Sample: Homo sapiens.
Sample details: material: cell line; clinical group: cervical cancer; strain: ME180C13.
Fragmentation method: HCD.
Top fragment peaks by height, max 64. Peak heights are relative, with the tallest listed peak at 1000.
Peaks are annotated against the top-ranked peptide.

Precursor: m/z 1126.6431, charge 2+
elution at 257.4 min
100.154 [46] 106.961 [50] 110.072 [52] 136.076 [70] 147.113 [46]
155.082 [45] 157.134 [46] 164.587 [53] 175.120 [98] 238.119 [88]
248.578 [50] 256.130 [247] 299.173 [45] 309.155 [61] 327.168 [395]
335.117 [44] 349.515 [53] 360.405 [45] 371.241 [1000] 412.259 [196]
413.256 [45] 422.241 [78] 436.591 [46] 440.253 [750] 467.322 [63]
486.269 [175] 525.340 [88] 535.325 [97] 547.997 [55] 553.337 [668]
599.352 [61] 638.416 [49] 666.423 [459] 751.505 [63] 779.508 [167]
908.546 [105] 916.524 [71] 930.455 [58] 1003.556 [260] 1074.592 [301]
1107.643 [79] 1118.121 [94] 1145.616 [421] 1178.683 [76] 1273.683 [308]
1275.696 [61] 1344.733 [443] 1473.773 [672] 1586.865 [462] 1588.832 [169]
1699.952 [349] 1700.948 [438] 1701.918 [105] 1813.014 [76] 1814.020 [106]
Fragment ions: 175.120: y1, 371.241: y3, 486.269: y4, 599.352: y5, 916.524: y8, 1003.556: y9, 1074.592: y10, 1273.683: y12, 1344.733: y13, 1473.773: y14, 1586.865: y15, 1699.952: y16, 1813.014: y17, 155.082: b2, 256.130: b3, 327.168: b4, 440.253: b5, 553.337: b6, 666.423: b7, 779.508: b8, 908.546: b9, 1107.643: b11, 1178.683: b12, 238.119: b3-H2O, 309.155: b4-H2O, 422.241: b5-H2O, 535.325: b6-H2O, 299.173: a4, 412.259: a5, 525.340: a6, 751.505: a8, 1118.121: parent-NH3++, 1700.948: y16 isotope, 1814.020: y17 isotope
Interpretation: PGTALILLEAQAASGFLLDPVR
Estimated confidence: 0.99
Not ruled out: none found
Modified residues: none
Mass error: +6.2 ppm
Organism: Homo sapiens
Residues whose order the peaks leave open: P1-G2, G15-L17, P20-V21